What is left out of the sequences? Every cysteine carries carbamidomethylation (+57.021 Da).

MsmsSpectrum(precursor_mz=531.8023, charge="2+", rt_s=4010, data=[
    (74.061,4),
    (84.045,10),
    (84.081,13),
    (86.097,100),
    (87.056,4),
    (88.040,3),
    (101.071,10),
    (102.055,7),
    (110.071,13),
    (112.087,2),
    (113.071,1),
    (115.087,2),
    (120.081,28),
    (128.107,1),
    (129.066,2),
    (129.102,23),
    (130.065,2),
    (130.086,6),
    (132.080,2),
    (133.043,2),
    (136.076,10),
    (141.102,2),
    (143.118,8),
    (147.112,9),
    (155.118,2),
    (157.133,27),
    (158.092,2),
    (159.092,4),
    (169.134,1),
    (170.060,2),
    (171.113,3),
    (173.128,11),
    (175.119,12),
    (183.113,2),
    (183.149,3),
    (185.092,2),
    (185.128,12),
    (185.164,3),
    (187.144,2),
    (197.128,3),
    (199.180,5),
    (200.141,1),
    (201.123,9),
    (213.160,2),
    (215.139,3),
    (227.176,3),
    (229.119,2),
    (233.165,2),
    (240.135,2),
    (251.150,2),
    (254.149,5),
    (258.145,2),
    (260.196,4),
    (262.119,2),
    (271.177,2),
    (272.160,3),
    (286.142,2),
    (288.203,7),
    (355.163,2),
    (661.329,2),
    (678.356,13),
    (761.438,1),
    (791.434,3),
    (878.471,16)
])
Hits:
- ALSIFNELR 0.99
Chemical formula: C48H79N13O14
Precursor error: +2.9 ppm
Cleavages seen: 5 of 8
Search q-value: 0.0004
Protein match: Cell division cycle protein 23 homolog (CDC23, Q9UJX2)
Precursor neutral mass: 1061.590 Da
Stretches of unproven order: A1-L2, F5-E7
Assigned peaks: E-H2O immonium 84.045 | L/I immonium 86.097 | N immonium 87.056 | E immonium 102.055 | R-NH3 immonium 112.087 | F immonium 120.081 | a2 157.133 | y1-NH3 158.092 | LS-CO internal 173.128 | y1 175.119 | LS-H2O internal 183.113 | b2 185.128 | LS internal 201.123 | b3-H2O 254.149 | FN internal 262.119 | y2-NH3 271.177 | b3 272.160 | y2 288.203 | y5-NH3 661.329 | y5 678.356 | y6 791.434 | y7 878.471

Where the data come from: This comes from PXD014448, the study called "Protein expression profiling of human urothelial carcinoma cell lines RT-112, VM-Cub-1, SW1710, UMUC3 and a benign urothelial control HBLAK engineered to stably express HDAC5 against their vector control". Sample organism: Homo sapiens. Recorded for this sample: strain: UM-UC-3; material: cultured cells; genotype: HDAC5 overexpression (lentiviral); health: urothelial carcinoma; medium: DMEM GlutaMAX with 10% fetal calf serum. The sample was digested using trypsin. Which instrument and fragmentation? Q Exactive and HCD.